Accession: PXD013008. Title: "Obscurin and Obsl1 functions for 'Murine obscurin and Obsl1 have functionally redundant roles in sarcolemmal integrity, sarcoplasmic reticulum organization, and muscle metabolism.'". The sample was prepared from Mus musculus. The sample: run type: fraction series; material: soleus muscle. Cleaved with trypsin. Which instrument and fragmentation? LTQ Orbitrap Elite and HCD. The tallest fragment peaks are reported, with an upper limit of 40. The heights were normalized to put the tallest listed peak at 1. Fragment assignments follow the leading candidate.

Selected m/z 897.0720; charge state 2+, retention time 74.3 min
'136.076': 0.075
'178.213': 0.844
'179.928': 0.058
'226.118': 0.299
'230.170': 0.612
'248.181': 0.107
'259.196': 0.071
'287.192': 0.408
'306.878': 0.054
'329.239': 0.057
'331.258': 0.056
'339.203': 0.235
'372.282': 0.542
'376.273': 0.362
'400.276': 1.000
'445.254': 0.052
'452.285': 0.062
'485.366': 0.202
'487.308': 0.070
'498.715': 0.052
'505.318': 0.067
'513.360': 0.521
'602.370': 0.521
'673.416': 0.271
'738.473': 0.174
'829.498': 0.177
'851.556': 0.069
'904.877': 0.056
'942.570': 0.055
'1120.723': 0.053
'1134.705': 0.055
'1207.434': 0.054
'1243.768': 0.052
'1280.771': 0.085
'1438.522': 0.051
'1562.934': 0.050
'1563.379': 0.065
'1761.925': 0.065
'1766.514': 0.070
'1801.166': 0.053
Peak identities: 376.273 [y1], 505.318 [y2], 602.370 [y3], 829.498 [y6], 1280.771 [y10], 287.192 [b1], 400.276 [b2], 513.360 [b3], 738.473 [b5], 851.556 [b6], 1120.723 [b9], 487.308 [y2-H2O], 259.196 [a1], 372.282 [a2], 485.366 [a3], 226.118 [PQ internal], 339.203 [IPQ internal], 452.285 [LIPQ internal], 230.170 [tag ion]
Top candidate: [TMT6plex]-GLIPQLIGVAPEK[TMT6plex] - 60% or [TMT6plex]-GLLPQLLGVAPEK[TMT6plex] - 40%
Precursor neutral mass: 1792.129 Da